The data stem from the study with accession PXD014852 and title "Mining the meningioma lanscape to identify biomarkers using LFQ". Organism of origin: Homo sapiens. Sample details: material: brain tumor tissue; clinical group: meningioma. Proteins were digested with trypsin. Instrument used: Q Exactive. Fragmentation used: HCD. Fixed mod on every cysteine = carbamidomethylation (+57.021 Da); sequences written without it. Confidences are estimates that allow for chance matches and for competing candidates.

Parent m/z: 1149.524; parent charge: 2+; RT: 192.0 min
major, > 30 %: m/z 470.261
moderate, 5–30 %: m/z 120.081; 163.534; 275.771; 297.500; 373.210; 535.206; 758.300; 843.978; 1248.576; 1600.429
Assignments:
y4	373.210
y5	470.261
b7	758.300
imm F	120.081
Leading candidate: HGGEDYVFSLLTGYCEPPTGV
Reliability: toss-up, 60%
Other contenders: none in contention